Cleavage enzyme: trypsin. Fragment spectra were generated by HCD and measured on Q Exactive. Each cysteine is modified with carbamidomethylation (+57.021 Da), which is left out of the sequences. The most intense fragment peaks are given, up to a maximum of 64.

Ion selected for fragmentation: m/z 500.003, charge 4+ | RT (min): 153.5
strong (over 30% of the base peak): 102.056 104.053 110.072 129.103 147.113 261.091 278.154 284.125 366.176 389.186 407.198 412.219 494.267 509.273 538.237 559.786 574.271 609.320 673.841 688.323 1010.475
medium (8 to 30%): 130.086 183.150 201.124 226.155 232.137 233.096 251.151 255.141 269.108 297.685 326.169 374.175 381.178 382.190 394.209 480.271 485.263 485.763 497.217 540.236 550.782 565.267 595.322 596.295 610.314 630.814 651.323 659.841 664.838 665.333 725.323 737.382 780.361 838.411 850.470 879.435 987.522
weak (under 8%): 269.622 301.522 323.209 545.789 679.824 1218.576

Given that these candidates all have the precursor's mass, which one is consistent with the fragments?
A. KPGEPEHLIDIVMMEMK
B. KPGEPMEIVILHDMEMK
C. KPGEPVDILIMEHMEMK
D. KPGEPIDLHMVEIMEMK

The answer is D, KPGEPIDLHMVEIMEMK. b and y ions that find a matching peak: 9 for A, 9 for B, 9 for C and 24 for D.

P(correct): 99%
Annotated peaks: 102.056 (imm(E)) | 104.053 (imm(M)) | 110.072 (imm(H)) | 129.103 (y1-H2O) | 130.086 (y1-NH3) | 147.113 (y1) | 226.155 (b2) | 233.096 (internal ME-CO) | 251.151 (internal LH) | 255.141 (b5^2) | 261.091 (internal ME) | 269.108 (internal HM) | 269.622 (y4^2) | 278.154 (y2) | 284.125 (internal PGE) | 326.169 (y5^2) | 366.176 (internal DLH) | 374.175 (internal EIM) | 381.178 (internal PGEP) | 382.190 (internal LHM) | 389.186 (y3-H2O) | 394.209 (b4-H2O) | 407.198 (y3) | 412.219 (b4) | 485.263 (b9-H2O^2) | 494.267 (b9^2) | 497.217 (internal DLHM) | 509.273 (b5) | 538.237 (y4) | 550.782 (b10-H2O^2) | 559.786 (b10^2) | 565.267 (y9-H2O^2) | 574.271 (y9^2) | 609.320 (b11^2) | 630.814 (y10^2) | 651.323 (y5) | 664.838 (b12-H2O^2) | 665.333 (b12-NH3^2) | 673.841 (b12^2) | 688.323 (y11^2) | 737.382 (b7) | 780.361 (y6) | 850.470 (b8) | 879.435 (y7) | 987.522 (b9) | 1010.475 (y8)